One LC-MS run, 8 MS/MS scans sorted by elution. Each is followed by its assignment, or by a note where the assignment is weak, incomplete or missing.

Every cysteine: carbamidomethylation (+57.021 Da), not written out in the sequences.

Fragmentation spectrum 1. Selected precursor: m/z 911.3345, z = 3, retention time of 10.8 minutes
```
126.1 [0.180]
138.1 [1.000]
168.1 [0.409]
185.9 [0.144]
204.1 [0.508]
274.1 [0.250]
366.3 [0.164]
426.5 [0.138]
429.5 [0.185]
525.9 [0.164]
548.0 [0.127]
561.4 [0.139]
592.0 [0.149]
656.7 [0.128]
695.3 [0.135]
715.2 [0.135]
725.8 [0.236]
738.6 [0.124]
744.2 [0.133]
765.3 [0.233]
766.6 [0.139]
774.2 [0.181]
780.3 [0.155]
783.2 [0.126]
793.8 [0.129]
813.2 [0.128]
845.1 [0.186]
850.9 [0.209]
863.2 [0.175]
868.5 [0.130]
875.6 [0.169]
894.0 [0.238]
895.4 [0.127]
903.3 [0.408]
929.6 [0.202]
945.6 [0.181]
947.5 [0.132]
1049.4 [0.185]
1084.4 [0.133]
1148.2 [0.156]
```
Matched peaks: none
Peptide candidates: no reliable match

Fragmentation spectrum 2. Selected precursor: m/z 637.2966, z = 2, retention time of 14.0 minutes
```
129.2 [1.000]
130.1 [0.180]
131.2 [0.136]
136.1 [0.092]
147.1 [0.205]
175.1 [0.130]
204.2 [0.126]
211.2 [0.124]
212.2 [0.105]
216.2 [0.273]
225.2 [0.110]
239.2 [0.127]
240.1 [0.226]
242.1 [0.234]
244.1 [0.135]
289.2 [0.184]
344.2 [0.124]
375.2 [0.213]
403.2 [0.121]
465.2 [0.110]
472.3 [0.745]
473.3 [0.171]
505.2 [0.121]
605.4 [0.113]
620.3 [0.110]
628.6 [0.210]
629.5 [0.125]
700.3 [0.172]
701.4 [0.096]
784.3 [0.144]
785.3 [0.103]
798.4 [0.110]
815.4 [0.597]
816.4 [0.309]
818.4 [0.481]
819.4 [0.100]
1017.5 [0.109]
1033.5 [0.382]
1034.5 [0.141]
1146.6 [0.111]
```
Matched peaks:
y1 +K	147.1
y3 +PM	375.2
y4 +P	472.3
y6 +NN	700.3
y7 +D	815.4
y9 +TT	1017.5
y1-18	129.2
y7-17	798.4
b2-18	239.2
b2-17	240.1
b7-18	784.3
precursor-18^2	628.6
y4 M+1	473.3
y6 M+1	701.4
y7 M+1	816.4
Peptide candidates: {"QQTTDNNPPMK": "high, 90%"}
Monoisotopic mass: 1272.5769 Da
Protein: E3 ubiquitin-protein transferase RMND5A (RMND5A, Q9H871)
Residues whose order the peaks leave open: P9-M10

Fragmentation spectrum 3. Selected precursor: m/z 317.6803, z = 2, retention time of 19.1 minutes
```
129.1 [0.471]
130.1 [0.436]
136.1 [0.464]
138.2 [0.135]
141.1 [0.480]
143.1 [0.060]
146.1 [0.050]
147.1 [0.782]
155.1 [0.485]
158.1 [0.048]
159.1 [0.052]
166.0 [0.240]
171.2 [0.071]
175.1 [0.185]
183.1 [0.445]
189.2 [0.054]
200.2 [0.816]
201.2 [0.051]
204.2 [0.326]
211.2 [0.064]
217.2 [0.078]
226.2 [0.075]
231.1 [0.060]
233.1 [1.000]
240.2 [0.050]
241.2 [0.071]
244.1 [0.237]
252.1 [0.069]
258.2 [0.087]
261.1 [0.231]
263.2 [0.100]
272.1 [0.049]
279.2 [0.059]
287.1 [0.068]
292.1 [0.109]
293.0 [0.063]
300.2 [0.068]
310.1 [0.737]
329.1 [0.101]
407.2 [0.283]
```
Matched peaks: none
Peptide candidates: unidentified

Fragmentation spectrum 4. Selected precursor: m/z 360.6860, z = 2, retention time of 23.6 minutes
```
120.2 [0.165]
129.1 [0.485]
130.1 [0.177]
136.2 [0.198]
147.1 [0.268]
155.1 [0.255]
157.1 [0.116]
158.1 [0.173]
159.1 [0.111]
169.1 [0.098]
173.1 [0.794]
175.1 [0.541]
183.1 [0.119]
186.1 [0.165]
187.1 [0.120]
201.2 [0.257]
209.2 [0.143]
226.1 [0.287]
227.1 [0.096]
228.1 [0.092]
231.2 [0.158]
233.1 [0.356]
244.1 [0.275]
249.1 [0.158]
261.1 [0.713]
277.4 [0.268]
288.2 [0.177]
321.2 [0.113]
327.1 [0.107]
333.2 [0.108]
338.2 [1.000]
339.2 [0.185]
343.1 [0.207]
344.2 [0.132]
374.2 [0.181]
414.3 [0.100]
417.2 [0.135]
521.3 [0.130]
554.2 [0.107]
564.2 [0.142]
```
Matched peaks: none
Peptide candidates: unidentified

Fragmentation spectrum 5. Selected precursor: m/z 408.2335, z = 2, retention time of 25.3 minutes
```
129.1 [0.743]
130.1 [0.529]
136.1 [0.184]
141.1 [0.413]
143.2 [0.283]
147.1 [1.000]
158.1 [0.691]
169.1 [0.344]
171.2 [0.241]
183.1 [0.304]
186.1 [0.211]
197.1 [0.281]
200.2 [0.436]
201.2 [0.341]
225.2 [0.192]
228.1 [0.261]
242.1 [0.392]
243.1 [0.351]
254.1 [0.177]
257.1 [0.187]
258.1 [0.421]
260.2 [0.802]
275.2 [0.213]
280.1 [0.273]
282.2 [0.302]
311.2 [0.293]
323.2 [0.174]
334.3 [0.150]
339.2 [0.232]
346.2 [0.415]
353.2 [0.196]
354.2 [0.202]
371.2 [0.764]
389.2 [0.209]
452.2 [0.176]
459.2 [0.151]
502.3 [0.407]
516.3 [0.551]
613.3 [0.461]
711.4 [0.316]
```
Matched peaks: none
Peptide candidates: none found

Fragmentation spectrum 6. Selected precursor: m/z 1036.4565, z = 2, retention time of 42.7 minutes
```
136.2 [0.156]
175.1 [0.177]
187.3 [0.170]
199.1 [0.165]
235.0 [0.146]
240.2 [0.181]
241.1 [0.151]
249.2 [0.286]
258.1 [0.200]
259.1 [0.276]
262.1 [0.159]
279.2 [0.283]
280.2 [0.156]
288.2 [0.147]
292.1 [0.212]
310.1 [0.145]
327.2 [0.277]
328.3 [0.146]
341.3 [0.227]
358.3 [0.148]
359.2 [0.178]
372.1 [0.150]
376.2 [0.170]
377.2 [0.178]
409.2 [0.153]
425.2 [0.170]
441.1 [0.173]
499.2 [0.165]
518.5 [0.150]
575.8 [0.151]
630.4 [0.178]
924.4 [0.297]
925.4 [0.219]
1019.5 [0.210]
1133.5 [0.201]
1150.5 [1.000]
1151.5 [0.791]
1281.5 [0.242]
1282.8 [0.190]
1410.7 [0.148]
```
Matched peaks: none
Peptide candidates: unidentified

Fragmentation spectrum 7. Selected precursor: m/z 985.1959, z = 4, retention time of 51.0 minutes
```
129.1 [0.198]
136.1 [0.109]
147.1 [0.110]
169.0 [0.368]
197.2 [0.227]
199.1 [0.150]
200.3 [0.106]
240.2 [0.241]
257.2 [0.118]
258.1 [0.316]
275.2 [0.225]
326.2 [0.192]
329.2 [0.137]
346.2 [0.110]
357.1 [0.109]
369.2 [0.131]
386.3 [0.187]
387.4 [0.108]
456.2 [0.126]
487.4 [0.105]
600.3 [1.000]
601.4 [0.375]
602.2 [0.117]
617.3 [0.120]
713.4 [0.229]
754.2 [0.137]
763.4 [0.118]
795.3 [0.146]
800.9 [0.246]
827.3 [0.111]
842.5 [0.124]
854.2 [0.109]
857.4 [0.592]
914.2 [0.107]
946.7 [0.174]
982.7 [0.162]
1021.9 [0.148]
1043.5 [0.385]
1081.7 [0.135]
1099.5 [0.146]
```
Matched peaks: none
Peptide candidates: unknown

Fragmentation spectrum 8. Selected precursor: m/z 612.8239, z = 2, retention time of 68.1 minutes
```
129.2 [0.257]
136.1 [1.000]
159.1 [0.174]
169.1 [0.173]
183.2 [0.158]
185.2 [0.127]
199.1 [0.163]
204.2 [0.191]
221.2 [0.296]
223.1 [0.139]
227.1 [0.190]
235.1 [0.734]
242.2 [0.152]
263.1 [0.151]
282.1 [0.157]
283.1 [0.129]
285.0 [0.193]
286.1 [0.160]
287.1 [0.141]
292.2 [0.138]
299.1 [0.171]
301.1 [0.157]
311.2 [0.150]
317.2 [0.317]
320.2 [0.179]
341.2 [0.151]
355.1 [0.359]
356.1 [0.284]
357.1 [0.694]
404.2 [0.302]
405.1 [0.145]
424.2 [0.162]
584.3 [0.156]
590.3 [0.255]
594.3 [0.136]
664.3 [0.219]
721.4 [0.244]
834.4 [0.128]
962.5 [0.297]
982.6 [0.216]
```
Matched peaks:
y2 +GK	204.2
y3 +L	317.2
y4 +S	404.2
y5 +W	590.3
y6 +M	721.4
y7 +L	834.4
y9 +GA	962.5
b2 +VY	263.1
b3 +G	320.2
y1-18	129.2
a2	235.1
a3	292.2
Y immonium	136.1
W immonium	159.1
Peptide candidates: {"VYGALMWSLGK": "very high, 99%"}
Monoisotopic mass: 1223.6373 Da
Residues whose order the peaks leave open: V1-Y2, G10-K11

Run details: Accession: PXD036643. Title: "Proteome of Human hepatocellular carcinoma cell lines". Species: Homo sapiens. Cells lysed in T-PER with sonication, FASP trypsin digestion, high-pH reversed-phase tip fractionation into six fractions; nanoLC C18 80-min gradient on Orbitrap Fusion Lumos, DDA with HCD and ion-trap MS2. The sample: run type: fraction series; strain: HCCLM3; material: cultured cells; health: hepatocellular carcinoma; medium: DMEM with 10% fetal bovine serum; extract: whole-cell lysate tryptic peptides, high-pH reversed-phase fractionated; fraction: 1. The protease here was trypsin. Fragmentation = HCD. Expect fragment mass errors of up to 0.5 m/z.